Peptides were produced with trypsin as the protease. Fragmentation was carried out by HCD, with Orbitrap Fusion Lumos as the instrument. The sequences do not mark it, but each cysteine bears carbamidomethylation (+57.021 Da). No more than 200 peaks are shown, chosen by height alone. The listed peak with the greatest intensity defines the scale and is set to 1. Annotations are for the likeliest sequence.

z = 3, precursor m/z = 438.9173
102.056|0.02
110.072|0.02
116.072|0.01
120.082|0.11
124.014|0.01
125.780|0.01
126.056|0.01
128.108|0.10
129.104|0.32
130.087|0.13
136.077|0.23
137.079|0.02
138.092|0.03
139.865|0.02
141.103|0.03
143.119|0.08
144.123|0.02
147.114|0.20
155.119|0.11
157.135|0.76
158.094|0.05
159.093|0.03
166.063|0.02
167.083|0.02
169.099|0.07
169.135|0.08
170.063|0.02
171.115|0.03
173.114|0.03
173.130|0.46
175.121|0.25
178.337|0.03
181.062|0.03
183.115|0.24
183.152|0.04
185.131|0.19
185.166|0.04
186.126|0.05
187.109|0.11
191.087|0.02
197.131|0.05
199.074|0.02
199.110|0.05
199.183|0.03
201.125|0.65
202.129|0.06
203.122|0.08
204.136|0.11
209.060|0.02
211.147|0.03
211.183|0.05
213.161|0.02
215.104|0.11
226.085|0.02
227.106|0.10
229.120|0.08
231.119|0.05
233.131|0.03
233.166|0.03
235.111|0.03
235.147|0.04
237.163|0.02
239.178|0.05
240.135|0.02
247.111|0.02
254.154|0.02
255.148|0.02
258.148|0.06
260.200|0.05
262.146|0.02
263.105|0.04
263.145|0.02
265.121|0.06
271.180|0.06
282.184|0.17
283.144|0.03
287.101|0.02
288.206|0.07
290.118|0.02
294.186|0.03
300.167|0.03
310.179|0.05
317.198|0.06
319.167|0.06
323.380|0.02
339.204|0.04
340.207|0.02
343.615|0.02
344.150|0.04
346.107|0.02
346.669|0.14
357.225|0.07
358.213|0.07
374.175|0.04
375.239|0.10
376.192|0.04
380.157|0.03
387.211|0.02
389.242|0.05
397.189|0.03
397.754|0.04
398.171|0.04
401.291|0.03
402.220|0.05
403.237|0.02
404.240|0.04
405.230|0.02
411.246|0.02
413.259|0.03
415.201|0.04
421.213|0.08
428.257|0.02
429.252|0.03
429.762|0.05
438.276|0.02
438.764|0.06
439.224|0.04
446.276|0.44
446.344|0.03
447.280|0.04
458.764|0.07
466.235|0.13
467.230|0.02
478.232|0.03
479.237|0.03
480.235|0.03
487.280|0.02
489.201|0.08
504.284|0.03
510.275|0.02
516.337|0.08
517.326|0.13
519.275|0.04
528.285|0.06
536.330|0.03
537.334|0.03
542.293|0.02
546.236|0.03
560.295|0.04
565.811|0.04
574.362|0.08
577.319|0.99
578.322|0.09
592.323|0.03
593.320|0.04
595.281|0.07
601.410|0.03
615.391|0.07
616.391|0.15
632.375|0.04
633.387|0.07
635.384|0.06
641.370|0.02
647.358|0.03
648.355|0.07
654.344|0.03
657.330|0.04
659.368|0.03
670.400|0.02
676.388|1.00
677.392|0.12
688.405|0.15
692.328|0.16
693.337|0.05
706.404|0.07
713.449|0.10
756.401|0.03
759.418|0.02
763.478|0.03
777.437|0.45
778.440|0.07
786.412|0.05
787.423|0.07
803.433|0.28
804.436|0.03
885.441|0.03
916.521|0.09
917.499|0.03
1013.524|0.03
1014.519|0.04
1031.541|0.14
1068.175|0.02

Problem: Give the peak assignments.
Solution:
| m/z | ion |
|---|---|
| 147.114 | y1 +K |
| 389.242 | y3 +IE |
| 574.362 | y5 +GK |
| 688.405 | y6 +N |
| 803.433 | y7 +D |
| 402.220 | y7²⁺ |
| 916.521 | y8 +L |
| 458.764 | y8²⁺ |
| 1031.541 | y9 +D |
| 565.811 | y10²⁺ +V |
| 185.131 | b2 +AI |
| 129.104 | y1-H2O |
| 130.087 | y1-NH3 |
| 258.148 | y2-H2O |
| 670.400 | y6-H2O |
| 786.412 | y7-NH3 |
| 1013.524 | y9-H2O |
| 1014.519 | y9-NH3 |
| 157.135 | a2 |
| 287.101 | internal DNG |
| 300.167 | internal NGK |
| 344.150 | internal DLD |
| 415.201 | internal DNGK |
| 428.257 | internal GKIE |
| 102.056 | E immonium |
| 804.436 | y7 iso1 |

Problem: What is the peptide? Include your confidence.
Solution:
- AIVDLDNGKIEK: 99%

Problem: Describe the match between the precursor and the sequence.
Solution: The expected m/z is 438.9136, making the error +8.3 ppm.

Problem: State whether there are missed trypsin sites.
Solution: 1, C-terminal to K9.

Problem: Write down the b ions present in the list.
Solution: b2.